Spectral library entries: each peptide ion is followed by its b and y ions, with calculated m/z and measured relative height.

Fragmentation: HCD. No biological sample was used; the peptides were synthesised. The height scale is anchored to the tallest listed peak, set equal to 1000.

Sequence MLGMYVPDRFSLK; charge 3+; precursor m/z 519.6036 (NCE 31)
147.1128 / 120 "y1"
245.1318 / 190 "b2"
260.1969 / 30 "y2"
302.1533 / 150 "b3"
347.2289 / 20 "y3"
431.7427 / 260 "y7++"
481.2769 / 130 "y8++"
562.8086 / 180 "y9++"
628.3288 / 100 "y10++"
650.3984 / 70 "y5"
656.8395 / 990 "y11++"
713.3816 / 340 "y12++"
765.4254 / 20 "y6"
862.4781 / 1000 "y7"
961.5466 / 140 "y8"
1124.6099 / 90 "y9"

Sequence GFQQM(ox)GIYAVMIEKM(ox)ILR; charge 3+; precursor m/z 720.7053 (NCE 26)
175.1190 / 82 "y1"
205.0972 / 510 "b2"
288.2030 / 41 "y2"
333.1557 / 347 "b3"
401.2871 / 41 "y3"
459.7757 / 61 "y7++"
461.2143 / 163 "b4"
548.3225 / 61 "y4"
608.2497 / 163 "b5"
691.8804 / 490 "y11++"
748.4224 / 82 "y12++"
776.9331 / 1000 "y13++"
805.4600 / 163 "y6"
850.4508 / 714 "y14++"
914.4801 / 1000 "y15++"
918.5441 / 102 "y7"
978.5094 / 306 "y16++"
1049.5846 / 122 "y8"
1148.6530 / 102 "y9"
1219.6901 / 82 "y10"

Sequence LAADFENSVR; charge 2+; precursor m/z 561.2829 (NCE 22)
175.1190 / 70 "y1"
185.1284 / 830 "b2"
256.1656 / 190 "b3"
274.1874 / 30 "y2"
361.2194 / 50 "y3"
371.1925 / 190 "b4"
376.1903 / 60 "y6++"
433.7038 / 20 "y7++"
469.2223 / 260 "y8++"
475.2623 / 160 "y4"
504.7409 / 130 "y9++"
518.2609 / 70 "b5"
604.3049 / 300 "y5"
647.3035 / 40 "b6"
751.3734 / 330 "y6"
761.3464 / 10 "b7"
848.3785 / 10 "b8"
866.4003 / 390 "y7"
937.4374 / 1000 "y8"
947.4469 / 10 "b9"
1008.4745 / 220 "y9"

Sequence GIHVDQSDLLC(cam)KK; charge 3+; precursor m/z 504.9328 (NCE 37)
147.1128 / 110 "y1"
171.1128 / 30 "b2"
261.6372 / 70 "b5++"
274.6649 / 110 "y4++"
275.2078 / 410 "y2"
308.1717 / 780 "b3"
331.2069 / 150 "y5++"
369.1825 / 120 "b7++"
388.7204 / 30 "y6++"
407.2401 / 210 "b4"
432.2364 / 40 "y7++"
435.2384 / 1000 "y3"
522.2671 / 400 "b5"
548.3225 / 800 "y4"
553.7792 / 40 "y9++"
650.3256 / 190 "b6"
661.4066 / 330 "y5"
671.8428 / 40 "y11++"
737.3577 / 40 "b7"
776.4335 / 250 "y6"
852.3846 / 270 "b8"
863.4655 / 180 "y7"
965.4687 / 30 "b9"
1106.5510 / 40 "y9"